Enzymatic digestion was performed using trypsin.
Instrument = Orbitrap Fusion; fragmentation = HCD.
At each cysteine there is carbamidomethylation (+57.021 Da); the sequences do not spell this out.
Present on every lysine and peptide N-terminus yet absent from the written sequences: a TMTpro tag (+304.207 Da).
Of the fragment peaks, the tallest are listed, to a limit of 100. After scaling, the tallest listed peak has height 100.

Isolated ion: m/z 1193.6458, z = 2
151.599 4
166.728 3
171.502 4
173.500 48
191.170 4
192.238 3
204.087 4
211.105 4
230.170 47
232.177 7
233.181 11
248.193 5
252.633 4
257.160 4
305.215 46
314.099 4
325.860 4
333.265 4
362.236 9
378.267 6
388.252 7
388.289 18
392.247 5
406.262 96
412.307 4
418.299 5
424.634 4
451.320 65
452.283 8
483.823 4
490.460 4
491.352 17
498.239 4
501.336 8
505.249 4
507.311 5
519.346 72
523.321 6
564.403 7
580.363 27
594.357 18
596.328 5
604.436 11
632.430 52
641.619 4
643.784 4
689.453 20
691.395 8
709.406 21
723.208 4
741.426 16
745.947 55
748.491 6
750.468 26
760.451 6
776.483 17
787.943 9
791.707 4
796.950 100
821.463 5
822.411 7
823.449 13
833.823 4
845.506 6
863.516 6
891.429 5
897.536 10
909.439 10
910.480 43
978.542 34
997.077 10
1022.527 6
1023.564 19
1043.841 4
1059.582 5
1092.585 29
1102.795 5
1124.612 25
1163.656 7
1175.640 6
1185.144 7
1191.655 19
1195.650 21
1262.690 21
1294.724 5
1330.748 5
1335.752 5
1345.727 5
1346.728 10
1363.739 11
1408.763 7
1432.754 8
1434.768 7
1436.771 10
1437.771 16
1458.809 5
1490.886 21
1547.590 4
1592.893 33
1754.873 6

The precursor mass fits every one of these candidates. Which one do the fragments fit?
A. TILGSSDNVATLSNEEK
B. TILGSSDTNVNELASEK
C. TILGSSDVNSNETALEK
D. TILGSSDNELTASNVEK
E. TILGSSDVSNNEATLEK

Option A: TILGSSDNVATLSNEEK.

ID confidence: 99%
Assigned peaks: {"y1+": 451.320, "y2+": 580.363, "y3+": 709.406, "y4+": 823.449, "y5+": 910.480, "y6+": 1023.564, "y7+": 1124.612, "y8+": 1195.650, "y9+": 1294.724, "y10+": 1408.763, "y14+": 1754.873, "b1+": 406.262, "b2+": 519.346, "b3+": 632.430, "b4+": 689.453, "b5+": 776.483, "b6+": 863.516, "b7+": 978.542, "b8+": 1092.585, "b9+": 1191.655, "b10+": 1262.690, "b11+": 1363.739, "y3-H2O+": 691.395, "b2-H2O+": 501.336, "b6-H2O+": 845.506, "b11-H2O+": 1345.727, "b12-H2O+": 1458.809, "a1+": 378.267, "a2+": 491.352, "a3+": 604.436, "a5+": 748.491, "a9+": 1163.656, "a11+": 1335.752, "parent-NH3++": 1185.144, "cleaved tag": 305.215}